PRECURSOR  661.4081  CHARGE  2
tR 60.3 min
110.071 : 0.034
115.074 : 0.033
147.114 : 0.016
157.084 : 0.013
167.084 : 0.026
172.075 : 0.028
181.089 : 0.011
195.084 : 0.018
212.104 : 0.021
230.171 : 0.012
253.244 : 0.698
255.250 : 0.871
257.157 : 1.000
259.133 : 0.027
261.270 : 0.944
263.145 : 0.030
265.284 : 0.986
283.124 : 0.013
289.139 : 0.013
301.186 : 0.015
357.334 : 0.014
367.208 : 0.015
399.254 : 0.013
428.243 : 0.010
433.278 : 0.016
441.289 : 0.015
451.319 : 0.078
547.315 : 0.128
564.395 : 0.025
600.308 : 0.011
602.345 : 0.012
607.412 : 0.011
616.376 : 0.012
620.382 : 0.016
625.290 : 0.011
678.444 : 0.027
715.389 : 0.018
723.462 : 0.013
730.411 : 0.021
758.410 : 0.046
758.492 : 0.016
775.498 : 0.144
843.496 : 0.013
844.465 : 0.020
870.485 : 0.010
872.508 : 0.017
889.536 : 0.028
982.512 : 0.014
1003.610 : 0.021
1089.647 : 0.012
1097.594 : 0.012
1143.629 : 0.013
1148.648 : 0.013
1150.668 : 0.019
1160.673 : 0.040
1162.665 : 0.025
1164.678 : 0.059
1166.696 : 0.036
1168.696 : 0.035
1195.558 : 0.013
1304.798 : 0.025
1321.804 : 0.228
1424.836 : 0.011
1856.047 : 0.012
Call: [TMTpro]-GANPNLK[TMTpro] [90%]
Calculated monoisotopic mass: 1320.8011 Da; Precursor mass error: +0.4 ppm; Intensity explained: 12%; Bond coverage: 5 of 6; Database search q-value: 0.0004; Organism: Cricetulus griseus; Precursor neutral mass: 1320.802 Da; Residues the ladder does not order: G1-A2
Peaks accounted for: 1321.804 is parent, 775.498 is y4, 547.315 is b3, 451.319 is y1, 758.410 is b5, 889.536 is y5, 678.444 is y3, 730.411 is a5, 872.508 is y5-NH3

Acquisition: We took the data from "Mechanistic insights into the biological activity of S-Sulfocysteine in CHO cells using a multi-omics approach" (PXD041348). Sampled organism(s): Cricetulus griseus. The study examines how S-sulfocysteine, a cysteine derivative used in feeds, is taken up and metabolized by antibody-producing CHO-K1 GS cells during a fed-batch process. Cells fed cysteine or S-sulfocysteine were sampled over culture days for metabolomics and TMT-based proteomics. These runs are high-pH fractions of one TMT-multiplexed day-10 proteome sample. Recorded for this sample: run type: fraction series; strain: CHO-K1 GS; material: cells; extract: tryptic peptides, high pH reversed-phase fraction; fraction: fraction 3. Peptides were generated by digestion with trypsin. Acquisition was done on timsTOF Pro.